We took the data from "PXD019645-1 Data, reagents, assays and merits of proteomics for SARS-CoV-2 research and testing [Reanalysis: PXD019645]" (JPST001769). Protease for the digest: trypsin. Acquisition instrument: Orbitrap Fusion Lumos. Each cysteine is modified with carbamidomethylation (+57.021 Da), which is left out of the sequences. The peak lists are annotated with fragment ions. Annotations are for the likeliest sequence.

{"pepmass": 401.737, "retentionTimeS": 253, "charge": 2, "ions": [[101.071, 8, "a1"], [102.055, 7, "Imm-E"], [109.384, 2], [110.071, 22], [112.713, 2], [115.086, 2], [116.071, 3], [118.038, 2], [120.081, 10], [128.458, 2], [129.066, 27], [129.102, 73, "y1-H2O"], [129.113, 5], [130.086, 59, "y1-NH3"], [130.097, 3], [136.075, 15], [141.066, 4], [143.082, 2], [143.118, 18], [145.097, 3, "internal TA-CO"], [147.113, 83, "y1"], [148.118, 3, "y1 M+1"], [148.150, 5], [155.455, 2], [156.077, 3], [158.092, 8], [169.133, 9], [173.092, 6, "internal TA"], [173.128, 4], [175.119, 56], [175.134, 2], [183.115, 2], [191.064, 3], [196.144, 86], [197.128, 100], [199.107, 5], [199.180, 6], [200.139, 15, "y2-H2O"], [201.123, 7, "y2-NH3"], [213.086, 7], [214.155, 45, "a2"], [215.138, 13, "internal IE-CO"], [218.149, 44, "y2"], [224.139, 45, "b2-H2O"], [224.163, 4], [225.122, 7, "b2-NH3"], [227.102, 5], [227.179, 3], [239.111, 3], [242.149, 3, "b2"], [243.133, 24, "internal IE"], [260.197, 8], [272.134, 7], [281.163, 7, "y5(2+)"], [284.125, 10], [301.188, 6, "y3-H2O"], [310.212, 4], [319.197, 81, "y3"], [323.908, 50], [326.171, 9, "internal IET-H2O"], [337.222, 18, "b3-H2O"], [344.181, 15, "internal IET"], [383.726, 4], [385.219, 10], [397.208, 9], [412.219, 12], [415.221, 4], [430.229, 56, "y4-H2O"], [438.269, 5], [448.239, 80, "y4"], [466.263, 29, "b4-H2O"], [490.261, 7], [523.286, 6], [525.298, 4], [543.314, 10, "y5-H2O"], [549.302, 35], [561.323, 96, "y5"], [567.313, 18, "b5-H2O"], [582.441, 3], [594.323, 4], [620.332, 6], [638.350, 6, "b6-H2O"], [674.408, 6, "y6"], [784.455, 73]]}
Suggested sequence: QIIETAK
Estimated probability: 0.99
Modified residues: none; Elemental formula: C35H63N9O12; Theoretical neutral mass: 801.4596 Da; Explained intensity: 56%; Bond coverage: 6 of 6; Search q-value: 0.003; Residues whose order the peaks leave open: none